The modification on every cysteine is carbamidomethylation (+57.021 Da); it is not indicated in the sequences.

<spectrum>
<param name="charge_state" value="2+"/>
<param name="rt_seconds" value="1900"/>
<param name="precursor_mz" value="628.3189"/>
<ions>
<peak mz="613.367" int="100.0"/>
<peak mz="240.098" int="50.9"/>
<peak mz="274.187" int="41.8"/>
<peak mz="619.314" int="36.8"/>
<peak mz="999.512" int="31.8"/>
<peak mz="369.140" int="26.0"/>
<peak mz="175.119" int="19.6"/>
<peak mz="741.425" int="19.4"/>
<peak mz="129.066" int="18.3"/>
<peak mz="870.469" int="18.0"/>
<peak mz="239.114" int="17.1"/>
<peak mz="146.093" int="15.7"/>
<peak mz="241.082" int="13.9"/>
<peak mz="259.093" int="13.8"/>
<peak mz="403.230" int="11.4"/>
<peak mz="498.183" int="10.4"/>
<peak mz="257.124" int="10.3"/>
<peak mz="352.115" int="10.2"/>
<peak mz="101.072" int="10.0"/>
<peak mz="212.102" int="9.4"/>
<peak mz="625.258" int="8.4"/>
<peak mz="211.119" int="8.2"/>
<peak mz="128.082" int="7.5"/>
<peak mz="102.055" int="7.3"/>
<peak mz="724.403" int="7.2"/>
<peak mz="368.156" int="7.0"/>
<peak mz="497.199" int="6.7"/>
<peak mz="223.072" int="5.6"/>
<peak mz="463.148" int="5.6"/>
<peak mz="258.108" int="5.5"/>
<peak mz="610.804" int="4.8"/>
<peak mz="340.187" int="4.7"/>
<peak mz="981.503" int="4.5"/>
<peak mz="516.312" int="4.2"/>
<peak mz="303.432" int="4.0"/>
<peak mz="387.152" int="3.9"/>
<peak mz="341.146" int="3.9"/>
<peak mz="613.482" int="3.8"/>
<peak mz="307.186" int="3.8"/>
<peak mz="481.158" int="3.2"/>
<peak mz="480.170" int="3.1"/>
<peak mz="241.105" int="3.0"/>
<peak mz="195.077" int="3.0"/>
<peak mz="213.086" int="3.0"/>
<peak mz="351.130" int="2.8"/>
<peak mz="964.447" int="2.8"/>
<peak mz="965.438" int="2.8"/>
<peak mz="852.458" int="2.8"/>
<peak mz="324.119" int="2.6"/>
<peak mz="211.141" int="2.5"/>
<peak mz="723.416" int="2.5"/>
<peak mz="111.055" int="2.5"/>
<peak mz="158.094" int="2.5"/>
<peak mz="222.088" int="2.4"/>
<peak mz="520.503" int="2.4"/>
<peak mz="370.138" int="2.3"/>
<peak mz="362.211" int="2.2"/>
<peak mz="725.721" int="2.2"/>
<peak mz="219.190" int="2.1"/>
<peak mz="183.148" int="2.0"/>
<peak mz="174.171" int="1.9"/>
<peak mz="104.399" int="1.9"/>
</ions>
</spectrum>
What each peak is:
m/z 175.119: y1
m/z 274.187: y2
m/z 403.230: y3
m/z 516.312: y4
m/z 613.367: y5
m/z 307.186: y5^2
m/z 741.425: y6
m/z 870.469: y7
m/z 999.512: y8
m/z 257.124: b2
m/z 158.094: y1-17
m/z 723.416: y6-18
m/z 724.403: y6-17
m/z 362.211: y6-18^2
m/z 852.458: y7-18
m/z 981.503: y8-18
m/z 239.114: b2-18
m/z 240.098: b2-17
m/z 368.156: b3-18
m/z 369.140: b3-17
m/z 497.199: b4-18
m/z 498.183: b4-17
m/z 625.258: b5-18
m/z 101.072: a1
m/z 619.314: p-18^2
m/z 241.082: int EE-18
m/z 258.108: int QE
m/z 259.093: int EE
m/z 340.187: int PLE
m/z 387.152: int QEE
m/z 102.055: immonium E
Peptide call: QQEEQPLEVR, 99%
Chemical formula: C52H86N16O20
Error: +2.2 ppm
Explained intensity: 78%
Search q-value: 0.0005
Order taken from the database: none

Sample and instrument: Protein cleavage by trypsin. How were the ions fragmented? By HCD.